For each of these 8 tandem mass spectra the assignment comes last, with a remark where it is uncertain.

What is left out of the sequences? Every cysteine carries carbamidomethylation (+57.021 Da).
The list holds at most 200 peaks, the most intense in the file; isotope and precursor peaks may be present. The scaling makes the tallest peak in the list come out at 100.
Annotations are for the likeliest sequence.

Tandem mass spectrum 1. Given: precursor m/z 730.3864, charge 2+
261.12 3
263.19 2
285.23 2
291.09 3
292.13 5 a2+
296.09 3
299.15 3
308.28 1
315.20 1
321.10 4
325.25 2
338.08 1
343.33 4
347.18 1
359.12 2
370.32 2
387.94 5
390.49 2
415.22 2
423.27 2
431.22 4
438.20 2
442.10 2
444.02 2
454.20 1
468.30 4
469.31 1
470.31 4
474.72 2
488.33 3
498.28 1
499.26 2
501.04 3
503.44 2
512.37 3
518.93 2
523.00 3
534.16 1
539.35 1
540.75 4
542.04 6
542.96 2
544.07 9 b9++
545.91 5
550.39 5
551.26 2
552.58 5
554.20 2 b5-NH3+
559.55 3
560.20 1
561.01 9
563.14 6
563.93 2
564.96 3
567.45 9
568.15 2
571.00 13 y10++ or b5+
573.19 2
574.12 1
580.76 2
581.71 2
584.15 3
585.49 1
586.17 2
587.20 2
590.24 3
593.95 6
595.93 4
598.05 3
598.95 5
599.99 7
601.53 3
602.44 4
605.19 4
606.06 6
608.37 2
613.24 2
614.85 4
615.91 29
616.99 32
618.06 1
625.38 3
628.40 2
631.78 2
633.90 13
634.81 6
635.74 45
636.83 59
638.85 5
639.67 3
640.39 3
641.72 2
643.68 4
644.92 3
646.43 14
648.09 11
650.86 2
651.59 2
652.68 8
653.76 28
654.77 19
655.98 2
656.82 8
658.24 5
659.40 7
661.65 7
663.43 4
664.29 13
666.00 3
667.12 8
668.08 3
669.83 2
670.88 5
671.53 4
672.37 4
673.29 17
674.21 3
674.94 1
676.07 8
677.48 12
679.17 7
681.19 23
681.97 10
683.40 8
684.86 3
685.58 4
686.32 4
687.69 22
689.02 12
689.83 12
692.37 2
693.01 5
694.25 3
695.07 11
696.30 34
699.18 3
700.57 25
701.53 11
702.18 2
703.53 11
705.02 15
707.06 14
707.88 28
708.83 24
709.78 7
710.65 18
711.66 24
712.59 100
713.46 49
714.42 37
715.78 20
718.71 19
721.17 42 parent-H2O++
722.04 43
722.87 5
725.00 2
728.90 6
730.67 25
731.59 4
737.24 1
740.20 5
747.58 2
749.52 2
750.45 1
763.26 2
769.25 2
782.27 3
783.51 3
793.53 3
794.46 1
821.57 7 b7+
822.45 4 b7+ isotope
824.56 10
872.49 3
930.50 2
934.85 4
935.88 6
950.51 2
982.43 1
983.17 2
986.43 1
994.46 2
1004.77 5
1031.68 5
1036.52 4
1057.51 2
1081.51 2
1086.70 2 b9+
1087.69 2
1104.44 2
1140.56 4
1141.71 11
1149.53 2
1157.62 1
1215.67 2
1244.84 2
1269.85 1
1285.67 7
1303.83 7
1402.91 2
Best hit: RYPGPLHHQAQR
Probability correct: 0.45
Competing matches: something unlisted (0.55)

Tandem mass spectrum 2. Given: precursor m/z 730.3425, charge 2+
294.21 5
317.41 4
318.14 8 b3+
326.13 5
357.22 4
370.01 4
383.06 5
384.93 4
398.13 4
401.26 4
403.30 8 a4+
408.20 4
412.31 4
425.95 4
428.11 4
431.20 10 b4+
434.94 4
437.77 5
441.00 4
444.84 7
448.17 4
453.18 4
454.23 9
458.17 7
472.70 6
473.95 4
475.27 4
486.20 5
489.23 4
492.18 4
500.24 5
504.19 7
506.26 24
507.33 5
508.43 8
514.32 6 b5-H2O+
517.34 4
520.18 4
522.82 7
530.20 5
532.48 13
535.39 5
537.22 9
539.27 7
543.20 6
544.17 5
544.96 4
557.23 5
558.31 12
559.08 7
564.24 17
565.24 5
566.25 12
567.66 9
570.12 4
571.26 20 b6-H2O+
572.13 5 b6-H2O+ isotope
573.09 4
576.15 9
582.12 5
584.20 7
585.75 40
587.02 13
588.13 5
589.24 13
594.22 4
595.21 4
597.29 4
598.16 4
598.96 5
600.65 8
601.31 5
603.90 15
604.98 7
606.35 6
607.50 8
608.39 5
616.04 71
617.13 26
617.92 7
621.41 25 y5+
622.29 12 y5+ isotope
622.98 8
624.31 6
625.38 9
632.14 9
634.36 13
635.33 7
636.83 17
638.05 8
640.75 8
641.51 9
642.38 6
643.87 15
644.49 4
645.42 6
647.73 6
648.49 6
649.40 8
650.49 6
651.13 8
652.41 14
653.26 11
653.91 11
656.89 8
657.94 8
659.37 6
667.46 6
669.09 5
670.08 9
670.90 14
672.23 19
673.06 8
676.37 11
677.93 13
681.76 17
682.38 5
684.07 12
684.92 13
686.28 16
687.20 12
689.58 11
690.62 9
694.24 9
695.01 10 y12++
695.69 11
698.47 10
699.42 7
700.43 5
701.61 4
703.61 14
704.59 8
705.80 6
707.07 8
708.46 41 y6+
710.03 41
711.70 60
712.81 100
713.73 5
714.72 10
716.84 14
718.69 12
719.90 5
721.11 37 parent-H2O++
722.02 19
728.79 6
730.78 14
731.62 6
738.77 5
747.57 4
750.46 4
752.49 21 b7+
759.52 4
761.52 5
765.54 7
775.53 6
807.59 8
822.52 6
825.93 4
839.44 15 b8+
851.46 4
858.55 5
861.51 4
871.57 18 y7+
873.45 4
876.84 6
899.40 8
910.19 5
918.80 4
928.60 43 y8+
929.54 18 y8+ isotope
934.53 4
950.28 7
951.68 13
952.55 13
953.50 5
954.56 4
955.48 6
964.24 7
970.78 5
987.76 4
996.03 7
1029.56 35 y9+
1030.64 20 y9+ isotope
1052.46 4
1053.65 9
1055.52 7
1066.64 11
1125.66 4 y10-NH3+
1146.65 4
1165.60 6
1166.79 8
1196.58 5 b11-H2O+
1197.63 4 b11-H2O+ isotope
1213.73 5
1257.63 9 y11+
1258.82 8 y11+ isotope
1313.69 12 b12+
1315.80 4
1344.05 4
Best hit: AMDITGYSDPYVK
Probability correct: 0.99
Chemical formula: C65H98N14O22S | Calculated mass: 1458.6701 Da | Backbone bonds with an ion: 9 of 12

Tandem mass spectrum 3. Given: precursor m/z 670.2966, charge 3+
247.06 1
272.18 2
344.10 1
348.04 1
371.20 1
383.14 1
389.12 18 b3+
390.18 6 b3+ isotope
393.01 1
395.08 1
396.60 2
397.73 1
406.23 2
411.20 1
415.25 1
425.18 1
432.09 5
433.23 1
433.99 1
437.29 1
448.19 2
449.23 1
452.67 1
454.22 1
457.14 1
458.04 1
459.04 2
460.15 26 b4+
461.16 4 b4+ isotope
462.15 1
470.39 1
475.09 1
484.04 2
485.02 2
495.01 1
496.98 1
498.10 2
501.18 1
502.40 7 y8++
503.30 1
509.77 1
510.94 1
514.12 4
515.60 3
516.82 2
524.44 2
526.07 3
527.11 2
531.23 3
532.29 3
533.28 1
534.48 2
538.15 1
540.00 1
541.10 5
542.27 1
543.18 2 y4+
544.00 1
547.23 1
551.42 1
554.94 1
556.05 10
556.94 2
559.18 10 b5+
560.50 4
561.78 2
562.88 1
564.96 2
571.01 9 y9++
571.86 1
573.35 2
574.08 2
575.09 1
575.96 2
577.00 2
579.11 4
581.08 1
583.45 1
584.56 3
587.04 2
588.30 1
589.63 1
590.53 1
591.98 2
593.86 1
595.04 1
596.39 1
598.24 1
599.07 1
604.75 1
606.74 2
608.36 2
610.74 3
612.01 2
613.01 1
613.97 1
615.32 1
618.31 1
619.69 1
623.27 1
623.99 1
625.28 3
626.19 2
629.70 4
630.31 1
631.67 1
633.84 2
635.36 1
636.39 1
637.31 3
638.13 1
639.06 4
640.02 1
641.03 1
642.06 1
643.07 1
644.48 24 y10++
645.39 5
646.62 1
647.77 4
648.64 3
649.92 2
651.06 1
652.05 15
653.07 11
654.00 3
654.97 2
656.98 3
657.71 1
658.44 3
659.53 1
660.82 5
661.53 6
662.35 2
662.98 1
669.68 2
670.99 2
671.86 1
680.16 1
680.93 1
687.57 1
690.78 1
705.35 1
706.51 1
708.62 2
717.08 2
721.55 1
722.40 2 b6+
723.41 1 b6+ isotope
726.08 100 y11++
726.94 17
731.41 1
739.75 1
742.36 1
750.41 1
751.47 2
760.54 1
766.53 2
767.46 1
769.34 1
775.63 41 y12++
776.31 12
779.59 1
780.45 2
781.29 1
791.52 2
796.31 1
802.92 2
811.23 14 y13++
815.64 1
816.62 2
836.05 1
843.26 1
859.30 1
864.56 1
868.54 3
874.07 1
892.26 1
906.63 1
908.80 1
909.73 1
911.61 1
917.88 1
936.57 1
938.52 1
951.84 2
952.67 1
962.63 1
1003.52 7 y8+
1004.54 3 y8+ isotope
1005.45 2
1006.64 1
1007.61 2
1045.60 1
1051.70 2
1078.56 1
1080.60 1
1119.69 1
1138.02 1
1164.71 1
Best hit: [-17.0265]-QYNAVYFHPDTFHCAR
Probability correct: 0.99
Chemical formula: C92H121N25O25S | Calculated mass: 2007.8686 Da | Backbone bonds with an ion: 7 of 15

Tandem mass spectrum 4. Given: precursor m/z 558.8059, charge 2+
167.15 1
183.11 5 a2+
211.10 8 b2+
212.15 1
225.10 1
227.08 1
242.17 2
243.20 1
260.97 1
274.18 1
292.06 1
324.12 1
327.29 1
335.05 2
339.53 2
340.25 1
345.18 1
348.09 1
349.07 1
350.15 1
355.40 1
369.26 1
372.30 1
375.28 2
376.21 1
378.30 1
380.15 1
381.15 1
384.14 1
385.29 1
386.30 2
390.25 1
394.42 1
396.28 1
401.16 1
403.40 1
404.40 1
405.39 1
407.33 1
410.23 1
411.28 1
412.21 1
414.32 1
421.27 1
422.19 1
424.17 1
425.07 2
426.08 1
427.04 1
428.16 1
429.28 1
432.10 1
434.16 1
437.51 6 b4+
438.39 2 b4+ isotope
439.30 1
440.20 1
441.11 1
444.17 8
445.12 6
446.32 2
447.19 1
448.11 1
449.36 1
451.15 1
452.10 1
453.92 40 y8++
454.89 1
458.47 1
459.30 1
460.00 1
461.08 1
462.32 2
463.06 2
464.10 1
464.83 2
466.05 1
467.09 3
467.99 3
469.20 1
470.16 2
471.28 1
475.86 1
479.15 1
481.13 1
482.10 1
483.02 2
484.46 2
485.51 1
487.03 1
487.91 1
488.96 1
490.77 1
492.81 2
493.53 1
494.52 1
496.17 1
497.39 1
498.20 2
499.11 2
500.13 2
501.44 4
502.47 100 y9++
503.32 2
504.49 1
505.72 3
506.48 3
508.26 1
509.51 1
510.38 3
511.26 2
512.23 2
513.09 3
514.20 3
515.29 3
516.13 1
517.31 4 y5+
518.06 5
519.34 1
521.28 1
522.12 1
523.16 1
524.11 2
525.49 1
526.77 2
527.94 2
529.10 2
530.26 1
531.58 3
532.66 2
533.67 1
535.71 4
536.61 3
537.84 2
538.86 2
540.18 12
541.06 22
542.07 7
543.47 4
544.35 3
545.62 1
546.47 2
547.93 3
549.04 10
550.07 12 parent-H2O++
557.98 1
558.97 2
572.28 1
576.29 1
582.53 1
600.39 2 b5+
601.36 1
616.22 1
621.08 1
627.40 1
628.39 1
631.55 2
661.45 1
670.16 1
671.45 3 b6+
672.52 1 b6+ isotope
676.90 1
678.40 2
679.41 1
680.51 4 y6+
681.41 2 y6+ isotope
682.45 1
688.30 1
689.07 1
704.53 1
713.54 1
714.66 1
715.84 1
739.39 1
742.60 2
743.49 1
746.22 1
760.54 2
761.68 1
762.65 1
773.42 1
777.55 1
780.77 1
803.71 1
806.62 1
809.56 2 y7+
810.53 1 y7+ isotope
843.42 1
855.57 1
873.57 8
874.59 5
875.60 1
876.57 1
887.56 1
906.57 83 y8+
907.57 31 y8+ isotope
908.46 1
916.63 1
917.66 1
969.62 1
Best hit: LPPEYAATVR
Probability correct: 0.99
Chemical formula: C51H81N13O15 | Calculated mass: 1115.5975 Da | Backbone bonds with an ion: 6 of 9

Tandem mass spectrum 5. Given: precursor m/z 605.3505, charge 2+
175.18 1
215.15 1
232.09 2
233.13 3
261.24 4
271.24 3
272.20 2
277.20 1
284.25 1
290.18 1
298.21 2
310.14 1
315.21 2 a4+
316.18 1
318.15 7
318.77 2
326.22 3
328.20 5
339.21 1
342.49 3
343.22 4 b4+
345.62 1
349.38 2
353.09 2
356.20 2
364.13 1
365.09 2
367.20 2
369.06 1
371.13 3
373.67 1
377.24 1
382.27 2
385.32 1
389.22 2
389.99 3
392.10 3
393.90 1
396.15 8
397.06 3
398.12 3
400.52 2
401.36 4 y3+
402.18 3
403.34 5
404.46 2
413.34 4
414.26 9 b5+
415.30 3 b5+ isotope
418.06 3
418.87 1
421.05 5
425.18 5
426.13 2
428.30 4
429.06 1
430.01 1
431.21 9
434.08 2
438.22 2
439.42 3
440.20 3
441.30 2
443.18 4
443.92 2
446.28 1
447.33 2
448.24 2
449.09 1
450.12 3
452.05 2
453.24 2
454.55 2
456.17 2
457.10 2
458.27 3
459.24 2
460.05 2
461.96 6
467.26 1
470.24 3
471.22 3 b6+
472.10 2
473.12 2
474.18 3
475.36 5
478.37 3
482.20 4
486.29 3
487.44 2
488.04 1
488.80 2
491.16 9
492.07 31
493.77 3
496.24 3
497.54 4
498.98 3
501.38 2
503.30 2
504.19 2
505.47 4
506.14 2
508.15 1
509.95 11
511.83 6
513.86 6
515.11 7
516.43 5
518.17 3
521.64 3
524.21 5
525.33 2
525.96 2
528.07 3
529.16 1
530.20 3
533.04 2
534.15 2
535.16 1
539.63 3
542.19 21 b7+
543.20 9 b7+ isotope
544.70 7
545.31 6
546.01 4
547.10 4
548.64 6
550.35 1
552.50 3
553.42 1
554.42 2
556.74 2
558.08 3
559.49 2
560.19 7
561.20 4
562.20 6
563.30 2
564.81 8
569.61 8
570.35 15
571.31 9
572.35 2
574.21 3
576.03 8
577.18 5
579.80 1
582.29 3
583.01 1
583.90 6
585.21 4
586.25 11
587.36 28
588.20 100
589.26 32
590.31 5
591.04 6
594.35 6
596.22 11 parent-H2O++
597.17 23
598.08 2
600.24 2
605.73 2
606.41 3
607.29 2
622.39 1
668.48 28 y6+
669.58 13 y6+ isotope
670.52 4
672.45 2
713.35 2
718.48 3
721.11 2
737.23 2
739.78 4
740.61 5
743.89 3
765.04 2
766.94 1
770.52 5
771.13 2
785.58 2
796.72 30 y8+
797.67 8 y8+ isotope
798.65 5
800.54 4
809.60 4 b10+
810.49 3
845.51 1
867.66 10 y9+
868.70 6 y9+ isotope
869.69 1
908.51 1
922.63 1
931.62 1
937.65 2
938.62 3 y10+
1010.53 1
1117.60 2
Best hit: AEAAAGAPGIILR
Probability correct: 0.99
Chemical formula: C53H92N16O16 | Calculated mass: 1208.6877 Da | Backbone bonds with an ion: 6 of 12

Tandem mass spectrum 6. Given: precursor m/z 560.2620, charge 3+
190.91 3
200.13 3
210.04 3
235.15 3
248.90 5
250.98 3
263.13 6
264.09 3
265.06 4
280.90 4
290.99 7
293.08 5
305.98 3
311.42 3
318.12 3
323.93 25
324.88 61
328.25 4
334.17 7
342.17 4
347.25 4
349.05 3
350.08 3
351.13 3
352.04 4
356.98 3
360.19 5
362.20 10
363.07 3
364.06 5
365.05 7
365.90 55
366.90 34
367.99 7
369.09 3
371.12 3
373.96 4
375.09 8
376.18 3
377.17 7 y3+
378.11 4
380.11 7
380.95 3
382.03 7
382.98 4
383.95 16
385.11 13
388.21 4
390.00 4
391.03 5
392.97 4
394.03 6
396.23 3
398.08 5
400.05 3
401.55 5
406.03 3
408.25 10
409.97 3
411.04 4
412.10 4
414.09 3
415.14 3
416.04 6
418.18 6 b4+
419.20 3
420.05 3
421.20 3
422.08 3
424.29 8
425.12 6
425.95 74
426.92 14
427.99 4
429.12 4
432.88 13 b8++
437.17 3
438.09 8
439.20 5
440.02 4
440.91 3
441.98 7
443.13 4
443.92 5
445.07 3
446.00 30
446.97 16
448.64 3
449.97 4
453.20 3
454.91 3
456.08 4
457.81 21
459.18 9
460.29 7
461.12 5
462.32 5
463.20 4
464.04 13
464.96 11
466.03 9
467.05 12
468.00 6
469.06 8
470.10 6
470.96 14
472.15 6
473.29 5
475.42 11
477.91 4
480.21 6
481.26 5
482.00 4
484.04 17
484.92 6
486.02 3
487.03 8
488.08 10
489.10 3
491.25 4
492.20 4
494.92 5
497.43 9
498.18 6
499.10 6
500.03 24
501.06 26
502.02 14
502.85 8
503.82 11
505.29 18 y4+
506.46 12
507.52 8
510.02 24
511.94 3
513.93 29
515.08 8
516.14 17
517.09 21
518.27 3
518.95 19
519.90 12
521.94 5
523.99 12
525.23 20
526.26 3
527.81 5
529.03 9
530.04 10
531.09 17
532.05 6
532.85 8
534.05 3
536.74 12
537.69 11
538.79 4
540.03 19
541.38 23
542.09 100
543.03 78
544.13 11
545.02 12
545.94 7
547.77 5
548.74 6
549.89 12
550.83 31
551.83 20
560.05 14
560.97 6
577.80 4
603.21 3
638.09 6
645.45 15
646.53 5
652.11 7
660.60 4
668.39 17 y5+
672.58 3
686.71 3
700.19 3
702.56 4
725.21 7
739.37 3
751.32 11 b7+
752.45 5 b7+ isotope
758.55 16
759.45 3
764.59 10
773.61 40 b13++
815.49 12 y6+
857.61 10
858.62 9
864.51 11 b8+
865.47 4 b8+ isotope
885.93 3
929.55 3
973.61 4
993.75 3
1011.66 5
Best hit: NSESGYILFYQSRD
Probability correct: 0.90
Chemical formula: C74H107N19O26 | Calculated mass: 1677.7635 Da | Backbone bonds with an ion: 7 of 13

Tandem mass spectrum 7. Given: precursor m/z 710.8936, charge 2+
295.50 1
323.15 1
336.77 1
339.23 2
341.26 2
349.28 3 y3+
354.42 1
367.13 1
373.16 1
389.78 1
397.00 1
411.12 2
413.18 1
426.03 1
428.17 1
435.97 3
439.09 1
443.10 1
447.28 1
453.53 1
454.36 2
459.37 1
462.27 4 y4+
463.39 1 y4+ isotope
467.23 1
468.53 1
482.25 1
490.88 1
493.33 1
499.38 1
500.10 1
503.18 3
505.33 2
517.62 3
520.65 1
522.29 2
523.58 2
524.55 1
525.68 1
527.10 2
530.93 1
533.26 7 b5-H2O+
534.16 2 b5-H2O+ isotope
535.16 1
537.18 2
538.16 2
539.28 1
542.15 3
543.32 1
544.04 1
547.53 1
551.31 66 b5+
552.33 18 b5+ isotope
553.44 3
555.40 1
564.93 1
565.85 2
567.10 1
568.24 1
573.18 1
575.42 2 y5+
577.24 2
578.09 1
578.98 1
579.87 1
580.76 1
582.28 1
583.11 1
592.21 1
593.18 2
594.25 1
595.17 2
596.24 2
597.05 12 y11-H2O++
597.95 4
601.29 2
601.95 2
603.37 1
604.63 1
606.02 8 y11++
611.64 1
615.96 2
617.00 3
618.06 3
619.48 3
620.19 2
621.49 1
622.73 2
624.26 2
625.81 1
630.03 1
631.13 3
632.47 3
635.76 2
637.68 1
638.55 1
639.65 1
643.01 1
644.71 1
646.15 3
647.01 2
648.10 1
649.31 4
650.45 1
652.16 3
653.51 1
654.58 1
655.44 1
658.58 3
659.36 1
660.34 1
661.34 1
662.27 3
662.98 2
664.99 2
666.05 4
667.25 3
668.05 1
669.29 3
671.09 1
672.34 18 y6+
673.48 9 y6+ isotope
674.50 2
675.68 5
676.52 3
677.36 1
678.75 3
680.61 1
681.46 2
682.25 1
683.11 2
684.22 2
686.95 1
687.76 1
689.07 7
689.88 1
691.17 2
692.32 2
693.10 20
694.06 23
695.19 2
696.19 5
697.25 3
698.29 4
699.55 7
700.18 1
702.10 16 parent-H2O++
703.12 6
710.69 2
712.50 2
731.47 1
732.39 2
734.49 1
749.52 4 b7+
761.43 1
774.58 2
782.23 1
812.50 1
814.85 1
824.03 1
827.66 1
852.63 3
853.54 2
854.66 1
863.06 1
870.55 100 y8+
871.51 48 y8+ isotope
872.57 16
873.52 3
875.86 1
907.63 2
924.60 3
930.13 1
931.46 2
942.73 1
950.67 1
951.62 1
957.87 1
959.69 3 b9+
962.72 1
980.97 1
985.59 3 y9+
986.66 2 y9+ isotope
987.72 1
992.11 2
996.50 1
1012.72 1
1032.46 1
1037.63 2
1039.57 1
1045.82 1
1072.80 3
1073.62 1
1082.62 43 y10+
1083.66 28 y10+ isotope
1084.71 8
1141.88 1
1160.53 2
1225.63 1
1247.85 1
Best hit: [-17.0265]-QVKPDPTPLLSSR
Probability correct: 0.99
Chemical formula: C63H105N17O20 | Calculated mass: 1419.7722 Da | Backbone bonds with an ion: 8 of 12

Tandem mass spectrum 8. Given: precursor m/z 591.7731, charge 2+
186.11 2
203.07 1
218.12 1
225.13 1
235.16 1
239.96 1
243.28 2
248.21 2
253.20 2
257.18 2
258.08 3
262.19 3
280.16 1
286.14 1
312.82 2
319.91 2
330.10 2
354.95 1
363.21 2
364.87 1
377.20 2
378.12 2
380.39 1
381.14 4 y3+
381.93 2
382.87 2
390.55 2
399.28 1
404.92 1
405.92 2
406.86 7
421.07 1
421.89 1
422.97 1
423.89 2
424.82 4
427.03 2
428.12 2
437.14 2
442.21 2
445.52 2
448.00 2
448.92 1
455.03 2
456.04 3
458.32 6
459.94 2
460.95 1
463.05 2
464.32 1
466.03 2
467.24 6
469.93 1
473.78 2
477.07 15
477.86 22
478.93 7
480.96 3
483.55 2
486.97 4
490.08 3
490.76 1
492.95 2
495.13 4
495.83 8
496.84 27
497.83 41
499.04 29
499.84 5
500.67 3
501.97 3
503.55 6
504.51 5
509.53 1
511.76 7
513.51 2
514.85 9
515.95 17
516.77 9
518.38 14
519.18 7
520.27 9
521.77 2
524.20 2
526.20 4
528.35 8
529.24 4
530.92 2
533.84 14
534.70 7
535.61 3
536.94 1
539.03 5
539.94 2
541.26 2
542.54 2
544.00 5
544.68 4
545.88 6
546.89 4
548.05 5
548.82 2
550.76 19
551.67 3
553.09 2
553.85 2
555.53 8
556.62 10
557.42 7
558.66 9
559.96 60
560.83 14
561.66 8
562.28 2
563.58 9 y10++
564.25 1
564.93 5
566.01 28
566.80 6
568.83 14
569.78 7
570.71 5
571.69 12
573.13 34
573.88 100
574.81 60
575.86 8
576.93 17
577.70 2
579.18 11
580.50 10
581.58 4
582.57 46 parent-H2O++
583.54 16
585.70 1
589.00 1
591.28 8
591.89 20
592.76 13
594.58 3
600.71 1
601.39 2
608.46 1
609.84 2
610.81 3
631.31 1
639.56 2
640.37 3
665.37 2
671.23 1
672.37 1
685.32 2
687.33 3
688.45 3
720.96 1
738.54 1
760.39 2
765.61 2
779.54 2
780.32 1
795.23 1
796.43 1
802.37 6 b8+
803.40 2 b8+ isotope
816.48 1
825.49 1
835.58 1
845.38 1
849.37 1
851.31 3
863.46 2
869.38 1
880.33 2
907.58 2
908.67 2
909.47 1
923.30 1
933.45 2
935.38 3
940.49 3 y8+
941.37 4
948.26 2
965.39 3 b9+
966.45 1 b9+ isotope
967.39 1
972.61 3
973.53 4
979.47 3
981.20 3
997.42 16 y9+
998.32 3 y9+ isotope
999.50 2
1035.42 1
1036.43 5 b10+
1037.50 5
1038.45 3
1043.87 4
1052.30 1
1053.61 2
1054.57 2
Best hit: GKGGSM[+15.9949]HMYAK
Probability correct: 0.65
Competing matches: GKGGSMHM[+15.9949]YAK (0.30)

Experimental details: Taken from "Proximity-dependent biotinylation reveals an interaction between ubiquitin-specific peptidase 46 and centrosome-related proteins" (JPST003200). Sample origin: Mus musculus. The peptides come from proteins digested with trypsin. Fragments were measured at unit resolution, so match them within 0.5 m/z.